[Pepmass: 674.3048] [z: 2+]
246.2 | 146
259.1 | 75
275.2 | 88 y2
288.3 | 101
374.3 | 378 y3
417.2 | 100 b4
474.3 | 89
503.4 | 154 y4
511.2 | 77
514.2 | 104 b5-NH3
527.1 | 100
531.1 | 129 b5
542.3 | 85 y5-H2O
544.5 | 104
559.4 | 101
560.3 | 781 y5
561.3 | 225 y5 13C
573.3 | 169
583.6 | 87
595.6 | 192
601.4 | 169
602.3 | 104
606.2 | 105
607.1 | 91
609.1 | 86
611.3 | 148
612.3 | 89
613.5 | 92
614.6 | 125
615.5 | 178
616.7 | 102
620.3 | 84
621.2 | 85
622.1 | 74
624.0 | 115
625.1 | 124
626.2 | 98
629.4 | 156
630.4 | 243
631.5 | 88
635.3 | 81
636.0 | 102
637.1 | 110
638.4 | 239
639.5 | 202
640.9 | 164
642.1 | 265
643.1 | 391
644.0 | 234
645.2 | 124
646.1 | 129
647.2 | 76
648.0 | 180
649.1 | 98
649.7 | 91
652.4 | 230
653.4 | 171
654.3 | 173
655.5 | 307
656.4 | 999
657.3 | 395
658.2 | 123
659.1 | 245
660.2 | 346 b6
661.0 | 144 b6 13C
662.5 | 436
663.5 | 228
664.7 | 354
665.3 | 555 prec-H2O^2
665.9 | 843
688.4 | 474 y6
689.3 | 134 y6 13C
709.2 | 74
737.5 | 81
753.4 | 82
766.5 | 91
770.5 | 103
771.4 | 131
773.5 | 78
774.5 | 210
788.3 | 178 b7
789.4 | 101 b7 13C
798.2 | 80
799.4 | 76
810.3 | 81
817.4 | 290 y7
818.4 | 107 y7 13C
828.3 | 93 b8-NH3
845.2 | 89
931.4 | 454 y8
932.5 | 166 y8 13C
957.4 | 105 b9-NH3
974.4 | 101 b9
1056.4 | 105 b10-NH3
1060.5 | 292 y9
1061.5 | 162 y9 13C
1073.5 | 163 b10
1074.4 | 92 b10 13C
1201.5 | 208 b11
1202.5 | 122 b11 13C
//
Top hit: TGEENEQGEVQK (0.99)
Intensity explained: 35%
Cleavages seen: 9 of 11
Order taken from the database: T1-E3

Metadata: The biological source of the sample is Magallana gigas. Conditions of this sample: material: gill mitochondria; extract: phosphoprotein-enriched mitochondrial proteins. Protein cleavage by trypsin. The fragment scans are low resolution (about ±0.5 m/z).